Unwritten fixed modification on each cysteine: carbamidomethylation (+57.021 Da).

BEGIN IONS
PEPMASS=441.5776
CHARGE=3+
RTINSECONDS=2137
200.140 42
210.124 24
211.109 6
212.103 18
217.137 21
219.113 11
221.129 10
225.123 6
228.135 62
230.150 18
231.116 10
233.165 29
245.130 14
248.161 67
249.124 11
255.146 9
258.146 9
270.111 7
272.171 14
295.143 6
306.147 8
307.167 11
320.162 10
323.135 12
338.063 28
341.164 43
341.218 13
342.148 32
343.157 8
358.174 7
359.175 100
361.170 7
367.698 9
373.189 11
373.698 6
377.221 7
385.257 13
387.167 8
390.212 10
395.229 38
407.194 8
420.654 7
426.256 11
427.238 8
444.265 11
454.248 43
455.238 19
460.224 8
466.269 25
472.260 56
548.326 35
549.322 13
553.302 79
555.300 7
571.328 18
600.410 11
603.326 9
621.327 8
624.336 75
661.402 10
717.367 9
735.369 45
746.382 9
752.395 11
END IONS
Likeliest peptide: QVMIVQASAFTK
Certainty: near certain, 99%
Modified residues: none; Elemental formula: C59H99N15O17S; Theoretical neutral mass: 1321.7064 Da; Error: +3.4 ppm; Share of listed intensity explained: 73%; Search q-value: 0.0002; Order taken from the database: Q1-V2, T11-K12
Marked peaks: 200.140 (a2); 210.124 (b2-H2O); 211.109 (b2-NH3); 217.137 (MI-CO internal); 219.113 (AF internal); 221.129 (FT-CO internal); 225.123 (y4-NH3^2+); 228.135 (b2); 230.150 (y2-H2O); 231.116 (VM internal); 245.130 (MI internal); 248.161 (y2); 249.124 (FT internal); 306.147 (SAF internal); 320.162 (AFT internal); 341.164 (b3-H2O); 341.218 (IVQ internal); 342.148 (b3-NH3); 358.174 (QASA internal); 359.175 (b3); 367.698 (y7-H2O^2+); 377.221 (y3-H2O); 395.229 (y3); 407.194 (SAFT internal); 444.265 (a4); 454.248 (b4-H2O); 455.238 (b4-NH3); 466.269 (y4); 472.260 (b4); 553.302 (y5); 571.328 (b5); 624.336 (y6); 735.369 (y7-NH3); 752.395 (y7)

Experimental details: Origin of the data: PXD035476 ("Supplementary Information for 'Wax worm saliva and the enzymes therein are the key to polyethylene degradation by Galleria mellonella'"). The sample is from Galleria mellonella. Recorded for this sample: material: saliva; time: larva; medium: beeswax. The digestion used trypsin. Data acquired on Q Exactive HF.